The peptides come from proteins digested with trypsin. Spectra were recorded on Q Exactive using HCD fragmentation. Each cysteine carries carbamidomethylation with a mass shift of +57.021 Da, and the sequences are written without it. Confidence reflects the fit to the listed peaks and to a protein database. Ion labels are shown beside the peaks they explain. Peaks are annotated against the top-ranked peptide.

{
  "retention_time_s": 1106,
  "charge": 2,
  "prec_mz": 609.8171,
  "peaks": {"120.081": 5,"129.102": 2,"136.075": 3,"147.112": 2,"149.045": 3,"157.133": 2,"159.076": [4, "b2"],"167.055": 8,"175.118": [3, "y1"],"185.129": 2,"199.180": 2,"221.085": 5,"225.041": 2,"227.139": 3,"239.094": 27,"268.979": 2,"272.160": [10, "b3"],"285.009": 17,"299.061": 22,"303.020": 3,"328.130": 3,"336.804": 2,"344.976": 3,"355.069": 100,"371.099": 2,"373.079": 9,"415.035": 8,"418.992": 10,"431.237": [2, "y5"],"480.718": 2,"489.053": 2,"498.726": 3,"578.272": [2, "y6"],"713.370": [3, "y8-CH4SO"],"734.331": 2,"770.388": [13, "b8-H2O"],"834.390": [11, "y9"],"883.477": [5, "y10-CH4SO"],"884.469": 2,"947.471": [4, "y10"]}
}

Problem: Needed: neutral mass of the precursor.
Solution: In daltons, 1217.620, from (m/z − 1.00728) × 2.

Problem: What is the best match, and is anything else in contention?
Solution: SAIIGAQM[+15.9949]AGAGR
Confidence: almost certain
Next best: n/a